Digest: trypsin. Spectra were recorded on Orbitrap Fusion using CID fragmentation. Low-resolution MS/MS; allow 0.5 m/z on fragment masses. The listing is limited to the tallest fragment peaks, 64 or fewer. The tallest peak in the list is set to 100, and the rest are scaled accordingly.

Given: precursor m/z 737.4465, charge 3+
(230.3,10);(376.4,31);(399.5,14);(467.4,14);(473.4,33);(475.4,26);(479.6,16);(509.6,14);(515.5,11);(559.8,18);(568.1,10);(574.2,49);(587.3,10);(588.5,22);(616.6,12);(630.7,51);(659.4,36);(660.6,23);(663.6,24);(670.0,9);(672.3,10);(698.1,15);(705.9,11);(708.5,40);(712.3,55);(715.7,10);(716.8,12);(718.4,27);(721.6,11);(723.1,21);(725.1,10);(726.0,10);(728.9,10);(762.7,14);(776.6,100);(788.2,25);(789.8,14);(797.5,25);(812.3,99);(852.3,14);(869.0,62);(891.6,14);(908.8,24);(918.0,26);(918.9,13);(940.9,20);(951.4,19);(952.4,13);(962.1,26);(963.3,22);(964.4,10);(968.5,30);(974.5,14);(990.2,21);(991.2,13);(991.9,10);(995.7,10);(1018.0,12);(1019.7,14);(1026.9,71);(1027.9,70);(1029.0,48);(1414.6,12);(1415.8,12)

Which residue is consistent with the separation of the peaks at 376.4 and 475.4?
The distance between the peaks is 99.0, which fits the residue mass of valine (V), 99.1.

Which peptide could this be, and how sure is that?
[TMT6plex]-TVTEK[TMT6plex]ELYEALVK[TMT6plex]
How sure: confident, 99%

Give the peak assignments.
ion	m/z
y1+	376.4
y2+	475.4
b5++	509.6
b6++	574.2
y3+	588.5
b7++	630.7
y4+	659.4
b8++	712.3
b10++	812.3
b12++	918.0
y12++	940.9

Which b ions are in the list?
b5, b6, b7, b8, b10 and b12.